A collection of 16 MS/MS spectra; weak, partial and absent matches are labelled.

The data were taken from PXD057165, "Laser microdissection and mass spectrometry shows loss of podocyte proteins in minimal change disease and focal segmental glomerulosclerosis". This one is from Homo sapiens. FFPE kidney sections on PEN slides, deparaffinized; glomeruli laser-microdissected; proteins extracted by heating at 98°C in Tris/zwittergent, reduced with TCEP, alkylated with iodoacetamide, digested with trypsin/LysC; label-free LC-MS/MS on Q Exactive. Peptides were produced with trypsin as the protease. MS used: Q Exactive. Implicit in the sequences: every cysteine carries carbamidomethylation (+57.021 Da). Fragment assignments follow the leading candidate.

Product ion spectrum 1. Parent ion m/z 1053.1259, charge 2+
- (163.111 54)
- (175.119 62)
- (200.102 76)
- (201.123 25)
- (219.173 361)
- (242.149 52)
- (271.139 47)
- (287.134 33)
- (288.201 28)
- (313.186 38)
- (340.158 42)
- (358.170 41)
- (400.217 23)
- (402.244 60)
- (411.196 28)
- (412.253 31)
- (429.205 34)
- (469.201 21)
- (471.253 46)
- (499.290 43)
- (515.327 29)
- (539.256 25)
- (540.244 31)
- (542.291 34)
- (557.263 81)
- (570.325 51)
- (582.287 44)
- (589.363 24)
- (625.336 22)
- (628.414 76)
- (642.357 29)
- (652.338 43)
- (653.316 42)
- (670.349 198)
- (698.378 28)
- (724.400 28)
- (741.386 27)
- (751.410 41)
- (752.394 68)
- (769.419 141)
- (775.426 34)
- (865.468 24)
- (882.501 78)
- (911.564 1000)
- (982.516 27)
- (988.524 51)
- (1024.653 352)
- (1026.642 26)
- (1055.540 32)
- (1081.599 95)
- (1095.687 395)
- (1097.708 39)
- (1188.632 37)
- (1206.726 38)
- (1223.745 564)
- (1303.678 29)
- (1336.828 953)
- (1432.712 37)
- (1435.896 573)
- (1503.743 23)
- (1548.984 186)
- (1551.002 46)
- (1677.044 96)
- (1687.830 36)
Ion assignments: 175.119 y_1 +R; 288.201 y_2 +I; 402.244 y_3 +N; 515.327 y_4 +I; 628.414 y_5 +L; 911.564 y_8 +PSV; 1024.653 y_9 +L; 1095.687 y_10 +A; 1223.745 y_11 +Q; 1336.828 y_12 +I; 1435.896 y_13 +V; 1548.984 y_14 +L; 1677.044 y_15 +Q; 200.102 b_2 +AQ; 271.139 b_3 +A; 358.170 b_4 +S; 429.205 b_5 +A; 557.263 b_6 +Q; 670.349 b_7 +L; 769.419 b_8 +V; 882.501 b_9 +I; 1081.599 b_11 +QA; 1206.726 y_11-NH3; 340.158 b_4-H2O; 411.196 b_5-H2O; 539.256 b_6-H2O; 540.244 b_6-NH3; 652.338 b_7-H2O; 653.316 b_7-NH3; 751.410 b_8-H2O; 752.394 b_8-NH3; 865.468 b_9-NH3; 642.357 a_7; 242.149 int(QL); 287.134 int(QAS); 313.186 int(AQL); 400.217 int(SAQL); 412.253 int(AQLV)
Proposed peptide: AQASAQLVIQALPSVLINIR (high)
Modified residues: none; Error: +0.2 ppm; Intensity explained: 82%; Protein's organism: Homo sapiens

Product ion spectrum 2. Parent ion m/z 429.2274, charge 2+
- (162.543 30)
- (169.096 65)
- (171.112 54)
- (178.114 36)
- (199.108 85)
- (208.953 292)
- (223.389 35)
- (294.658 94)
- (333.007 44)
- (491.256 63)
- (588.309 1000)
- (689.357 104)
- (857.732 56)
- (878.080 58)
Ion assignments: 491.256 y_5; 588.309 y_6 +P; 294.658 y_6++; 689.357 y_7 +T; 169.096 b_2 +AP; 171.112 int(PT-CO); 199.108 int(PT)
Proposed peptide: APTPGTASR (fairly high)
Modified residues: none; Error: -0.0 ppm; Intensity explained: 73%; Protein's organism: Homo sapiens

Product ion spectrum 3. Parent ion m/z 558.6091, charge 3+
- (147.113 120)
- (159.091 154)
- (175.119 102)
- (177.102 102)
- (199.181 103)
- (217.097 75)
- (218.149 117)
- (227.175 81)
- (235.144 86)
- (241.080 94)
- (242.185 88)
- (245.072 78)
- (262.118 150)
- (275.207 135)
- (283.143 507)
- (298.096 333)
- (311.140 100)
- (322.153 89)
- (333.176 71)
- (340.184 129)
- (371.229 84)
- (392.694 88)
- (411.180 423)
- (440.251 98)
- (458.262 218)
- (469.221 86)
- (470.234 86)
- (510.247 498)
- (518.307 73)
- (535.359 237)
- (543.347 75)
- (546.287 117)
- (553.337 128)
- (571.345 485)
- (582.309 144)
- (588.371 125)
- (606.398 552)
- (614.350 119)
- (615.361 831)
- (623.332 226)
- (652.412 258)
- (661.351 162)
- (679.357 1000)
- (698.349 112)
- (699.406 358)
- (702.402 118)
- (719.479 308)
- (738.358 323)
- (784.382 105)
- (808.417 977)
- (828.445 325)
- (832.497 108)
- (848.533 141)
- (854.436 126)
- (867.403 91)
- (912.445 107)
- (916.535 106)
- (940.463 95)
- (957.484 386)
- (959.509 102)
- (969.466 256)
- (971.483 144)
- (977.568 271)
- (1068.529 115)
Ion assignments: 175.119 y_1 +R; 469.221 y_3 +M[+15.9949]F; 582.309 y_4 +L; 679.357 y_5 +P; 340.184 y_5++; 298.096 b_2 +CH; 411.180 b_3 +L; 510.247 b_4 +V; 623.332 b_5 +I; 738.358 b_6 +D; 867.403 b_7 +E; 518.307 y_4-CH4SO; 283.143 y_4-NH3++; 615.361 y_5-CH4SO
Proposed peptide: CHLVIDEQPLM[+15.9949]FR (high)
Modified residues: oxidation on M11; Error: -0.6 ppm; Intensity explained: 35%; Protein's organism: Homo sapiens

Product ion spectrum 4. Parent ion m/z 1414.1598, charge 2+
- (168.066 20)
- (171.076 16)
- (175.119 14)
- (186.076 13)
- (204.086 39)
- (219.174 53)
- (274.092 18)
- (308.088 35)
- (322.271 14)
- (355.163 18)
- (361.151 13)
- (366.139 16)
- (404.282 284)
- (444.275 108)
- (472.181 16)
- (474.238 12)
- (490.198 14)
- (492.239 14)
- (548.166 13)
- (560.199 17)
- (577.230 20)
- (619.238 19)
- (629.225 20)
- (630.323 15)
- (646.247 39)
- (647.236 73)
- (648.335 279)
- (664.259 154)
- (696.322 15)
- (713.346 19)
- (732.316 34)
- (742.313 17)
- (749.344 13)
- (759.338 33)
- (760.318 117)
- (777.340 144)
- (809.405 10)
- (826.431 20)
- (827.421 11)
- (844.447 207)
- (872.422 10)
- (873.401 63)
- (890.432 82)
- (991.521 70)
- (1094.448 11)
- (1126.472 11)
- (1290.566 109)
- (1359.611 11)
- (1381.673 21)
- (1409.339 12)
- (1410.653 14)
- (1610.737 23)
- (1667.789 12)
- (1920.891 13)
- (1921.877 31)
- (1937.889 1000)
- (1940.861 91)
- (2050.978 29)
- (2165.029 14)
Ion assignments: 648.335 y_5; 844.447 y_7 +PV; 991.521 y_8 +F; 1381.673 y_11 +FNE; 1610.737 y_14 +GGD; 1937.889 y_17 +PTE; 2050.978 y_18 +I; 664.259 b_6; 777.340 b_7 +L; 890.432 b_8 +I; 630.323 y_5-H2O; 826.431 y_7-H2O; 827.421 y_7-NH3; 1920.891 y_17-NH3; 548.166 b_5-NH3; 646.247 b_6-H2O; 647.236 b_6-NH3; 713.346 b_7-CH4SO; 759.338 b_7-H2O; 760.318 b_7-NH3; 872.422 b_8-H2O; 873.401 b_8-NH3; 749.344 a_7; 355.163 int(PEQ); 361.151 int(M[+15.9949]NV); 474.238 int(M[+15.9949]NVL); 490.198 int(EM[+15.9949]NV)
Proposed peptide: SSEM[+15.9949]NVLIPTEGGDFNEFPVPEQFK (fairly high)
Modified residues: oxidation on M4; Error: -0.3 ppm; Intensity explained: 69%; Protein's organism: Homo sapiens

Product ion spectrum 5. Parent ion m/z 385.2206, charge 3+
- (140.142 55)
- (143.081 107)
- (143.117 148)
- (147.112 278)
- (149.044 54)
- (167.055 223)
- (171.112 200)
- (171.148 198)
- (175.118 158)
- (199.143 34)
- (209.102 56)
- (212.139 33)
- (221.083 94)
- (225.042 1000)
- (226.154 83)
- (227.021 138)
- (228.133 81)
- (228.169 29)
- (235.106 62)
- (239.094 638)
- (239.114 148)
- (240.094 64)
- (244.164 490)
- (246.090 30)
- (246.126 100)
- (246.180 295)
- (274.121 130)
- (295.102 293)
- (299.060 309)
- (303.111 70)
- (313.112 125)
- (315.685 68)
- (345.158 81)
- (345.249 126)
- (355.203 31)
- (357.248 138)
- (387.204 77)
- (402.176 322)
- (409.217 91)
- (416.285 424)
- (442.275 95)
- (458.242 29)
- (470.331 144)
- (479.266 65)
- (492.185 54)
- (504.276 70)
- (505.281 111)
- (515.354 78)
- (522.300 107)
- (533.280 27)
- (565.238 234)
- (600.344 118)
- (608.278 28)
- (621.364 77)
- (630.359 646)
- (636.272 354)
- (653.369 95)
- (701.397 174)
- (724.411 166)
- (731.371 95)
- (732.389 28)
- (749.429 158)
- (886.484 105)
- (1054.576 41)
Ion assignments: 175.118 y_1 +R; 409.217 y_3 +FS; 522.300 y_4 +L; 621.364 y_5 +V; 749.429 y_6 +Q; 886.484 y_7 +H; 479.266 y_8++ +A; 1054.576 y_9 +P; 533.280 b_5; 505.281 y_4-NH3
Proposed peptide: VPAHQVLFSR (fairly high)
Modified residues: none; Error: -0.4 ppm; Intensity explained: 9%; Protein's organism: Homo sapiens

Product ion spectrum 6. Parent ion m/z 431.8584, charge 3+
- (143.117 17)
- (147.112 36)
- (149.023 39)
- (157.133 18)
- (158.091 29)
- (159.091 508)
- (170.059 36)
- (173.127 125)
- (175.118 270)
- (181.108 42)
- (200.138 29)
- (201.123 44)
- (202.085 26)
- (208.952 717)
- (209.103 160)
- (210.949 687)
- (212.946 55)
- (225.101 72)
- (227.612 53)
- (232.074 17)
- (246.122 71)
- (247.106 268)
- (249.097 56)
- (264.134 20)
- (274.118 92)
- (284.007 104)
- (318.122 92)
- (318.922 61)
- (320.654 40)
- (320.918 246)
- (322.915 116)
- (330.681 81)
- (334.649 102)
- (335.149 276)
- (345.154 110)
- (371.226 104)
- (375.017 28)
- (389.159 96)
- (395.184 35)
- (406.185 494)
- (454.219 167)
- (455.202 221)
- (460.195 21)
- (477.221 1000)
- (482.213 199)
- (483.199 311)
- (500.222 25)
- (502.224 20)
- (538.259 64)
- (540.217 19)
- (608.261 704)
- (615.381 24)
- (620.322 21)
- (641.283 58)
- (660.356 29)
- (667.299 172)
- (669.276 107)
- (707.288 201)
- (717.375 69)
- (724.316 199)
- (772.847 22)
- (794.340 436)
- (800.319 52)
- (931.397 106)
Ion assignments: 175.118 y_1 +R; 335.149 y_2 +C; 406.185 y_3 +A; 477.221 y_4 +A; 608.261 y_5 +M; 794.340 y_6 +W; 931.397 y_7 +H; 500.222 b_4; 158.091 y_1-NH3; 318.122 y_2-NH3; 389.159 y_3-NH3; 460.195 y_4-NH3; 274.118 b_2-H2O; 345.154 b_3-H2O; 482.213 b_4-H2O; 483.199 b_4-NH3; 669.276 b_5-NH3; 334.649 b_5-H2O++; 800.319 b_6-NH3; 264.134 a_2; 181.108 int(AH-CO); 209.103 int(AH); 232.074 int(AC); 159.091 imm(W)
Proposed peptide: QYAHWMAACR (high)
Modified residues: only the fixed ones; Error: -0.7 ppm; Intensity explained: 54%; Protein's organism: Homo sapiens

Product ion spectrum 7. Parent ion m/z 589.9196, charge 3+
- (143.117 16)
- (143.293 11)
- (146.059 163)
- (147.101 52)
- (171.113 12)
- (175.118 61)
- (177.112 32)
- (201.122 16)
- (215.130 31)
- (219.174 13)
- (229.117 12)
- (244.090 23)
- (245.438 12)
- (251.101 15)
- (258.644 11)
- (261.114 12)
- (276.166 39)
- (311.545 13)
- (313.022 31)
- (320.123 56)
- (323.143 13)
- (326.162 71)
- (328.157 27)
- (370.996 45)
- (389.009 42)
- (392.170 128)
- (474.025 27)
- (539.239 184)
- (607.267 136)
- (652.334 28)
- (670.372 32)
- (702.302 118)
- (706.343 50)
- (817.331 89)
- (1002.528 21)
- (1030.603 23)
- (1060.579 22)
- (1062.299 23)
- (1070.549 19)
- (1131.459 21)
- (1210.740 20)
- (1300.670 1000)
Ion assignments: 175.118 y_1 +R; 392.170 y_3 +GC; 539.239 y_4 +F; 702.302 y_5 +Y; 817.331 y_6 +D; 1131.459 y_9 +DQA; 320.123 b_3 +DGF
Proposed peptide: DGFFGLDQADYFGCR (high)
Modified residues: only the fixed ones; Error: +0.6 ppm; Intensity explained: 24%; Protein's organism: Homo sapiens

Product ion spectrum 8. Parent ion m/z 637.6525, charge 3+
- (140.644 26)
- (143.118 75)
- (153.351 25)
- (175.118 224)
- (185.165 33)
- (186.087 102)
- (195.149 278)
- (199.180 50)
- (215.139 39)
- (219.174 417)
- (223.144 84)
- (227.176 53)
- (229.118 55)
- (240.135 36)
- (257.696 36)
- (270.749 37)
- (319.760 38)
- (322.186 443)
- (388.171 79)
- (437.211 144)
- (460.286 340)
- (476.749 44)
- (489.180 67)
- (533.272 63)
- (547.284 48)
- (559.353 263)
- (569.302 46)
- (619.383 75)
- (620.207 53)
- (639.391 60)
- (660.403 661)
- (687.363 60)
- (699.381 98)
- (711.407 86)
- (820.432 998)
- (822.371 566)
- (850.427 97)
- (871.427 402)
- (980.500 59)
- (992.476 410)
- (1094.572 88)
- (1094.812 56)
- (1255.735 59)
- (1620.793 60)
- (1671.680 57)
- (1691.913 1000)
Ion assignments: 175.118 y_1 +R; 322.186 y_2 +F; 437.211 y_3 +D; 822.371 y_7; 992.476 y_9 +GI; 186.087 b_2 +GQ
Proposed peptide: GQVCIFTIGIGNDVDFR (fairly high)
Modified residues: only the fixed ones; Error: +0.0 ppm; Intensity explained: 23%; Protein's organism: Homo sapiens

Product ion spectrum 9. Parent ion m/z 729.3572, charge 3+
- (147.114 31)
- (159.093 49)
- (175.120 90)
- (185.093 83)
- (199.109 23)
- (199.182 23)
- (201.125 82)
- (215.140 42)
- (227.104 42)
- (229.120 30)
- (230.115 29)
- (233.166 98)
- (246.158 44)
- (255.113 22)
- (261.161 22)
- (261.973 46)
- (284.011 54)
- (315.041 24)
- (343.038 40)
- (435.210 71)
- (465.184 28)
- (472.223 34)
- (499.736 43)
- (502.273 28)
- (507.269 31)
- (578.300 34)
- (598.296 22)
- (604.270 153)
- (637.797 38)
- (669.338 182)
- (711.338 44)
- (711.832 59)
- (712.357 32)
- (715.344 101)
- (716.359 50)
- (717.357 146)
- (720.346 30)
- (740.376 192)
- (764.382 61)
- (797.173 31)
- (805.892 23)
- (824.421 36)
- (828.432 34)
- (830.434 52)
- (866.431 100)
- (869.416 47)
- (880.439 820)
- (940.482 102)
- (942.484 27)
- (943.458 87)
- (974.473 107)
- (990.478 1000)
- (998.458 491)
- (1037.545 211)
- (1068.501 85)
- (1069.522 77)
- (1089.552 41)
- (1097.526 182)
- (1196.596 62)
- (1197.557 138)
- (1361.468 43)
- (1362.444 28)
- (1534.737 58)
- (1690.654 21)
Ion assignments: 147.114 y_1 +K; 507.269 y_4 +SCL; 578.300 y_5 +A; 764.382 y_6 +W; 990.478 y_8 +PE; 1089.552 y_9 +V; 598.296 b_6; 669.338 b_7 +A; 740.376 b_8 +A; 869.416 b_9 +E; 435.210 b_9++; 998.458 b_10 +E; 499.736 b_10++; 1097.526 b_11 +V; 1196.596 b_12 +V; 715.344 y_12-NH3++; 255.113 b_2-NH3; 185.093 int(SP); 199.109 int(PE-CO); 201.125 int(EV-CO); 227.104 int(PE); 229.120 int(EV); 159.093 imm(W)
Proposed peptide: DRASPAAAEEVVPEWASCLK (high)
Modified residues: only the fixed ones; Error: +1.1 ppm; Intensity explained: 47%; Protein's organism: Homo sapiens

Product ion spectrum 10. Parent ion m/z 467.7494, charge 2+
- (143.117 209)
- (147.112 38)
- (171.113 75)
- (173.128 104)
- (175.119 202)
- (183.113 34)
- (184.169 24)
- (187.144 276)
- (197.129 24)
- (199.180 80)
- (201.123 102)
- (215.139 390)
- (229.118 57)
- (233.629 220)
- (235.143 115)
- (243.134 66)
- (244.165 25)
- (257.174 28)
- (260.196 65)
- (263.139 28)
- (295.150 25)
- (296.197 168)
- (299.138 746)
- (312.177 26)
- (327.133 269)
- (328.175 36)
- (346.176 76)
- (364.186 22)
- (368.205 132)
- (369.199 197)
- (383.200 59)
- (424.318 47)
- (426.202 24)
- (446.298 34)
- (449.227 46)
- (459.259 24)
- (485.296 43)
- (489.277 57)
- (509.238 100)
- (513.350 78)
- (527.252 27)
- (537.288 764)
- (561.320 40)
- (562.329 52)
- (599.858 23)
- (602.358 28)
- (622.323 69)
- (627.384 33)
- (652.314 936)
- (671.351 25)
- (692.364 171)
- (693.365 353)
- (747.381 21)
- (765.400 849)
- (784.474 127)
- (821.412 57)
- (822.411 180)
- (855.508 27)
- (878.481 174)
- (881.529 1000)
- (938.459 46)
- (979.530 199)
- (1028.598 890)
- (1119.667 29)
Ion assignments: 147.112 y_1 +K; 260.196 y_2 +L; 446.298 y_4 +SV; 561.320 y_5 +D; 692.364 y_6 +M; 821.412 y_7 +E; 243.134 b_2 +LE; 215.139 a_2; 346.176 a_3
Proposed peptide: LEMDSVLK (fairly high)
Modified residues: none; Error: +0.1 ppm; Intensity explained: 9%; Protein's organism: Homo sapiens

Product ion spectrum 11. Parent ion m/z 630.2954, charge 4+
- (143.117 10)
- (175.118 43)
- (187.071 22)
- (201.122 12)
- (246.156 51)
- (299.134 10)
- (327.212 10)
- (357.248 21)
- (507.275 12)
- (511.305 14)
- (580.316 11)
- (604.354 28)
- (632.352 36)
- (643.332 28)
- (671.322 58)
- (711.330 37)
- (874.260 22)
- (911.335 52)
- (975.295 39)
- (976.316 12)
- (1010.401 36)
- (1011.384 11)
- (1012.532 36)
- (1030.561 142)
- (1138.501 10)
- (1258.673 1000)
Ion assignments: 175.118 y_1 +R; 911.335 y_7; 1010.401 y_8 +V; 1138.501 y_9 +K; 711.330 y_12++ +SPV; 327.212 b_3 +GLR; 511.305 b_5 +PS; 671.322 b_6 +C; 143.117 a_2; 643.332 a_6
Proposed peptide: GLRPSCPNSQSPVKVEETCGCR (fairly high)
Modified residues: only the fixed ones; Error: +0.1 ppm; Intensity explained: 17%; Protein's organism: Homo sapiens

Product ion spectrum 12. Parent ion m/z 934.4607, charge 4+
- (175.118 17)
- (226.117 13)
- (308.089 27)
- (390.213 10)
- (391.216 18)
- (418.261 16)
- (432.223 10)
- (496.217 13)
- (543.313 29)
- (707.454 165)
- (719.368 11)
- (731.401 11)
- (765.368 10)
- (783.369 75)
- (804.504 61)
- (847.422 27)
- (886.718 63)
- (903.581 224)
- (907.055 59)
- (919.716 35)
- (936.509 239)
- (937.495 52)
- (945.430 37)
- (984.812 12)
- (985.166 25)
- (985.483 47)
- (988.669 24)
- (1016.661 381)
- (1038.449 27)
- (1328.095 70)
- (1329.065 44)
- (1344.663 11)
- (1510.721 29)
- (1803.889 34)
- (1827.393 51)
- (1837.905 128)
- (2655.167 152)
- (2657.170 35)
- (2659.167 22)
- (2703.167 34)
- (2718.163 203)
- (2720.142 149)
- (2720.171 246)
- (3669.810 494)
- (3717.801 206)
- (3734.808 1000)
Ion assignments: 175.118 y_1 +R; 496.217 y_4 +SSM[+15.9949]; 783.369 y_7 +TSV; 907.055 y_24+++; 707.454 b_7; 804.504 b_8 +P; 903.581 b_9 +V; 1016.661 b_10 +L; 984.812 b_27+++; 719.368 y_7-CH4SO; 765.368 y_7-H2O; 847.422 y_8-CH4SO; 2655.167 y_24-CH4SO; 988.669 a_10; 3734.808 precursor; 226.117 int(PGA)
Proposed peptide: RPGIIVAPVLPGAYQQSHSQGYGYM[+15.9949]HQTSVSSM[+15.9949]R (low)

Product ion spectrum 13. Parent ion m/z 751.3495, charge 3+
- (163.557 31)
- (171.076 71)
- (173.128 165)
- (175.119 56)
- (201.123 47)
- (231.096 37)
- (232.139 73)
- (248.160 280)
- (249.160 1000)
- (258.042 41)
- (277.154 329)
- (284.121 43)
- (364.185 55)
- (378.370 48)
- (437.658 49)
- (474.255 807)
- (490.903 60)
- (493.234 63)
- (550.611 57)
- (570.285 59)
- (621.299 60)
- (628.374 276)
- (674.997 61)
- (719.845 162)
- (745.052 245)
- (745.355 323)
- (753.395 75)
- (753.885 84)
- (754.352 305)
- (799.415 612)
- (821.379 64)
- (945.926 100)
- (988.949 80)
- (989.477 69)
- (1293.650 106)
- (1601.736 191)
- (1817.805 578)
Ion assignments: 248.160 y_2 +TK; 474.255 y_4 +PE; 799.415 y_7 +PEV; 719.845 y_14++; 1601.736 y_15 +Y; 1817.805 y_17 +SE; 277.154 b_2 +YL; 364.185 b_3 +S; 249.160 a_2; 173.128 int(LS-CO); 201.123 int(LS); 231.096 int(ET)
Proposed peptide: YLSASEYGSSVDGHPEVPETK (fairly high)
Modified residues: none; Error: -0.6 ppm; Intensity explained: 63%; Protein's organism: Homo sapiens

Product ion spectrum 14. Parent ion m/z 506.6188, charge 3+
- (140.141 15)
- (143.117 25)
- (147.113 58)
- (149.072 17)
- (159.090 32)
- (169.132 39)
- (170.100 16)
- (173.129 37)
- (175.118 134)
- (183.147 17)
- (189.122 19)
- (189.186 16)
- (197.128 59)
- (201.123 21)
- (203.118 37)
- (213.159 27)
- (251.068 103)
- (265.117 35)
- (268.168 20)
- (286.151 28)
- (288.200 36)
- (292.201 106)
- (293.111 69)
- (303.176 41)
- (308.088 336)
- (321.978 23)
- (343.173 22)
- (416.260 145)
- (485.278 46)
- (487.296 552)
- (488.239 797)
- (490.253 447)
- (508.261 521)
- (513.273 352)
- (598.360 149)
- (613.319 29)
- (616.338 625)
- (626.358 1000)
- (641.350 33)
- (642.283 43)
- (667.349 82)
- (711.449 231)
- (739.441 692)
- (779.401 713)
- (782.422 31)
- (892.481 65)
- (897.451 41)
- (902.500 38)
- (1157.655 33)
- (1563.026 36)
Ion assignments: 175.118 y_1 +R; 303.176 y_2 +Q; 416.260 y_3 +L; 487.296 y_4 +A; 616.338 y_5 +E; 779.401 y_6 +Y; 892.481 y_7 +L; 343.173 b_3 +ARD; 513.273 b_5 +VA; 626.358 b_6 +L; 739.441 b_7 +L; 902.500 b_8 +Y; 286.151 y_2-NH3; 1157.655 y_10-H2O; 485.278 a_5; 598.360 a_6; 711.449 a_7; 265.117 int(YE-CO); 293.111 int(YE)
Proposed peptide: ARDVALLYEALQR (high)
Modified residues: none; Error: -1.1 ppm; Intensity explained: 61%; Protein's organism: Homo sapiens

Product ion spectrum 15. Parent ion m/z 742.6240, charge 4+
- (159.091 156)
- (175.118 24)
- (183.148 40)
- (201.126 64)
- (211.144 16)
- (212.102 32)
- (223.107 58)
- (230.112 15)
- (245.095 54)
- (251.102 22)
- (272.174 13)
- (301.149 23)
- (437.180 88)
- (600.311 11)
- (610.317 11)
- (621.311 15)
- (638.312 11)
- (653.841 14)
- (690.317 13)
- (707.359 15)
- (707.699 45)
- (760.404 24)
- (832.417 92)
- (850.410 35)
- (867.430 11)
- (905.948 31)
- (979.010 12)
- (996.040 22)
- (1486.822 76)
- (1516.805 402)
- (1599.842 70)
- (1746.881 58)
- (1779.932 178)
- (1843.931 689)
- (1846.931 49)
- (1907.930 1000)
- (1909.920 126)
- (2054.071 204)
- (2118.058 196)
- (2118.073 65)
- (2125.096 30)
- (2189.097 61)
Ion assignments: 175.118 y_1 +R; 610.317 y_10++; 653.841 y_11++ +S; 1516.805 y_13 +PL; 832.417 y_14++ +M[+15.9949]; 905.948 y_15++ +M[+15.9949]; 1907.930 y_16 +P; 2118.073 y_18 +PL; 2189.097 y_19 +A; 251.102 b_2 +SY; 437.180 b_3 +W; 621.311 b_5 +LA; 850.410 b_8 +SAA; 760.404 y_6-NH3; 1599.842 y_14-CH4SO; 1746.881 y_15-CH4SO; 1843.931 y_16-CH4SO; 2054.071 y_18-CH4SO; 2125.096 y_19-CH4SO; 690.317 b_6-H2O; 223.107 a_2; 183.148 int(PL-CO); 211.144 int(PL); 212.102 int(ASA-H2O); 230.112 int(ASA); 245.095 int(PM[+15.9949]); 301.149 int(ASAA); 159.091 imm(W)
Proposed peptide: SYWLASAAPLPM[+15.9949]M[+15.9949]PLSEEAIRPYVSR (fairly high)
Modified residues: oxidation on M12 and oxidation on M13; Error: -0.0 ppm; Intensity explained: 80%; Protein's organism: Homo sapiens

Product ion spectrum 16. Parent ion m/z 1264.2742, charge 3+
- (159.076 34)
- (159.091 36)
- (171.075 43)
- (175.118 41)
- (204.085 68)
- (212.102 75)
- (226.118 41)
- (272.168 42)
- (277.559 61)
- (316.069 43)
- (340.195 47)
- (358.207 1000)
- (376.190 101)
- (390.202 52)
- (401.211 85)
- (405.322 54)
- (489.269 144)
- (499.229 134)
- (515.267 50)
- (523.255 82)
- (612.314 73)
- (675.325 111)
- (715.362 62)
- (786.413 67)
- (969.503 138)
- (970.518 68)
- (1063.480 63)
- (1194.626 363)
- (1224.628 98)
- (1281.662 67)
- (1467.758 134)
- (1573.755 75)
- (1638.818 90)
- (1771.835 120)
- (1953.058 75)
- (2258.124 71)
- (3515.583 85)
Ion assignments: 358.207 y_3 +PNK; 969.503 y_8; 1194.626 y_11 +GPA; 1281.662 y_12 +S; 1467.758 y_13 +W; 1573.755 y_28++; 376.190 b_3 +VFE; 489.269 b_4 +L; 340.195 y_3-H2O; 212.102 int(PN); 226.118 int(PQ); 390.202 int(FEL); 499.229 int(PQCI); 515.267 int(QCII); 612.314 int(PQCII); 159.091 imm(W)
Proposed peptide: VFELVGEPSIYCTSNDDQVGIWSGPAPQCIIPNK (low)